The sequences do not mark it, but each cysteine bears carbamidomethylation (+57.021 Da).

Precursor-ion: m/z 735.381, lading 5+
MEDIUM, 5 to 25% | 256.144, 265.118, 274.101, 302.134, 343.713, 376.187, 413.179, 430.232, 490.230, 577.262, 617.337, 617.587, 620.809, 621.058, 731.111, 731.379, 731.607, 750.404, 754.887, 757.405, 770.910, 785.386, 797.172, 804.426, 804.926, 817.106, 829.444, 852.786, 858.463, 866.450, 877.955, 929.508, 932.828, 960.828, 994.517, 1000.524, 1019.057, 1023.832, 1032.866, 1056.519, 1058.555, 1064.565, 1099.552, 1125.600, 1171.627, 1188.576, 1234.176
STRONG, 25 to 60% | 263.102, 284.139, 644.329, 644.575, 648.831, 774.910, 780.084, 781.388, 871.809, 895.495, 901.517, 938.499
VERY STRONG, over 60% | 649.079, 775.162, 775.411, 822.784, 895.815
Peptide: FDLNSPWEAFPVYRQPPESLKLEAGDKKPDAK - 99%
PTMs: none
Elemental formula: C169H254N42O50
Calculated mass: 3671.8624 Da
Bond coverage: 16 of 31
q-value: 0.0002
Order not fixed by the main ion series: F1-D2, P11-V12, Y13-K21, G25-D26, P29-K32
Fragment annotation: 822.784 -> y22+++, 938.499 -> y25+++, 263.102 -> b2, 871.809 -> y23+++, 895.495 -> y24+++, 413.179 -> internal PWE, 1000.524 -> y26+++, 430.232 -> y4, 858.463 -> y8, 577.262 -> b5, 929.508 -> y9, 1171.627 -> y11, 490.230 -> b4, 376.187 -> b3, 1058.555 -> y10, 757.405 -> y20+++, 1032.866 -> y27+++, 343.713 -> y6++

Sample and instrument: The study's record names Homo sapiens and Mus musculus. Digestion enzyme: trypsin. The instrument used was Q Exactive.